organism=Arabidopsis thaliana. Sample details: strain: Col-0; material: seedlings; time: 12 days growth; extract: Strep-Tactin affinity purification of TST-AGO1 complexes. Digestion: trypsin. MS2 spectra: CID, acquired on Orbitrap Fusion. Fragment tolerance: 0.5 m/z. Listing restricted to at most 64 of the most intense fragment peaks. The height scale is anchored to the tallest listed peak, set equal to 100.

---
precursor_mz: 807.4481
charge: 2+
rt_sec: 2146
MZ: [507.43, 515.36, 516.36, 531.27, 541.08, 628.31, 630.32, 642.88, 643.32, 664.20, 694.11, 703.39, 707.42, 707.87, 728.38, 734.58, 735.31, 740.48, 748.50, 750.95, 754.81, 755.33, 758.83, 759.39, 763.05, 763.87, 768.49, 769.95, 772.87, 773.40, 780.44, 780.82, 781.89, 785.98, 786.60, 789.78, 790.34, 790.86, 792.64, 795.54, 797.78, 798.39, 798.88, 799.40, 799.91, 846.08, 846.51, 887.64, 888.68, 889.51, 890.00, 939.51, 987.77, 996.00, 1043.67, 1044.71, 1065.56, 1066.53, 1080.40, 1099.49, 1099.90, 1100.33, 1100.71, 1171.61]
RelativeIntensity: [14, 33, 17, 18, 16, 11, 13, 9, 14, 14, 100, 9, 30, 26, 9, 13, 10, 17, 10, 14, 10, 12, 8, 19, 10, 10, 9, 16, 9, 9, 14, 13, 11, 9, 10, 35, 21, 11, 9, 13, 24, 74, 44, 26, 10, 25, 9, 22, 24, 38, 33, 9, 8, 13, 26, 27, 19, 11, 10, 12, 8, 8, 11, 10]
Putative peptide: AEELQGVKEDLKVR, near certain, 99%
Modifications: none; Molecular formula: C69H120N20O24; Precursor mass error: +2.0 ppm; Cleavages seen: 8 of 13; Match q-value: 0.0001; Order not shown by the fragments: A1-E2, E3-L4, L11-R14
Identified fragments: 798.39 -> precursor-18(2+) | 515.36 -> y4 | 707.42 -> y12(2+) | 1043.67 -> y9 | 887.64 -> y7 | 759.39 -> y6 | 630.32 -> y5 | 1099.49 -> b10 | 628.31 -> b6 | 1171.61 -> y10